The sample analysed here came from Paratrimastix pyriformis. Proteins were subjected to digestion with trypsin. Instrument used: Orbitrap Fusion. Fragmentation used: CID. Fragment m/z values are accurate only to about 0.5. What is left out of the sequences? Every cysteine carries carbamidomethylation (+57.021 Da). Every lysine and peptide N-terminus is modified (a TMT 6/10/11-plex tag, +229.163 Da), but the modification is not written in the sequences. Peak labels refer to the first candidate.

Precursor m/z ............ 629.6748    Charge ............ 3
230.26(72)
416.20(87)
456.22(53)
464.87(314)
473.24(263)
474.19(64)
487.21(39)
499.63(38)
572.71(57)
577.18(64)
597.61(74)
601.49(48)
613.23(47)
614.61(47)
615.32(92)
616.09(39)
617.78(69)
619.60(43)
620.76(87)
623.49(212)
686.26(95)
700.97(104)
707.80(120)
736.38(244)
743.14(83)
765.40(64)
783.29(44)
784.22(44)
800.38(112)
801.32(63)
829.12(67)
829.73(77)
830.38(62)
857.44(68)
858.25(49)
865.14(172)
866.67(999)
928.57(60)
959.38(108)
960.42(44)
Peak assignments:
ion	m/z
b2	416.20
y8^2+	464.87
y2	473.24
y2 isotope	474.19
b3	487.21
b10-18^2+	499.63
b5	615.32
b14-18^2+	620.76
parent-18^3+	623.49
y4 or b6	686.26
y14^2+	700.97
b15^2+	707.80
y15^2+	736.38
b7 or y5	743.14
y6-17	783.29
y6	800.38
y6 isotope	801.32
b8	830.38
y8	928.57
b9	959.38
b9 isotope	960.42
ID: GEAGAAGSEGAGGGRPK
Estimated confidence: confident
Alternative assignments: none
Formula: C72[13C]8H133N23[15N]2O27; Calculated mass: 1886.0012 Da; Precursor mass error: +0.7 ppm; Intensity explained: 52%; Backbone bonds with an ion: 7 of 16; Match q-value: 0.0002; Protein: CHY zinc finger protein (PAPYR_2105, A0ABQ8UQS5); Position in protein: 935-951; Stretches of unproven order: G1-E2, G4-A5, A6-S8, G10-A11, G12-R15, P16-K17